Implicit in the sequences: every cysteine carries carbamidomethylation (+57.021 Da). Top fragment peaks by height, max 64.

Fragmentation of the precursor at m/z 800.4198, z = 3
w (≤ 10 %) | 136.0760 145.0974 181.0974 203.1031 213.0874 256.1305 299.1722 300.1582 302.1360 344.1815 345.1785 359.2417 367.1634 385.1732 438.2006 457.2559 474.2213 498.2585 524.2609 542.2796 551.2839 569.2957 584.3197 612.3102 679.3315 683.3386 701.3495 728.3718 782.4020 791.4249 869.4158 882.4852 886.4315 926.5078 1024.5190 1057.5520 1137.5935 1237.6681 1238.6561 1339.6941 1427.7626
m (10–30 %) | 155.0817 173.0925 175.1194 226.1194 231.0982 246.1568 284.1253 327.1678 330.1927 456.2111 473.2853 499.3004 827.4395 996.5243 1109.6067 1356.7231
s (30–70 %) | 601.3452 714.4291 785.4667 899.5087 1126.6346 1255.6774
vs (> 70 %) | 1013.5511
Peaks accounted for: y1 +R = 175.1194, y4 +PNL = 499.3004, y6 +ND = 728.3718, y7 +V = 827.4395, y8 +V = 926.5078, y10 +LS = 1126.6346, y11 +E = 1255.6774, b7 = 701.3495, b11 = 1057.5520, y10-NH3 = 1109.6067, y11-H2O = 1237.6681, y15-H2O²⁺ = 791.4249, b7-H2O = 683.3386, b8-H2O = 782.4020, ATE-H2O internal = 284.1253, ATE internal = 302.1360, SLGS internal = 345.1785
Peptide call: SATEQLAVSLGSELSVVNDPNLR (90%)
Mods: none
Monoisotopic mass: 2398.2340 Da
Precursor error: +1.5 ppm
Matched intensity: 26%
Bonds covered: 9 of 22
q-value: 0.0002
Organism: Mycobacterium tuberculosis
Order not shown by the fragments: S1-A7, V8-G11, L14-S15, N18-D19, P20-L22

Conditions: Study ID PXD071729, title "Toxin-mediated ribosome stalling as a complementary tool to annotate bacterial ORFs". This one is from Mycobacterium tuberculosis H37Rv. Digestion enzyme: trypsin. Source instrument: Orbitrap Eclipse.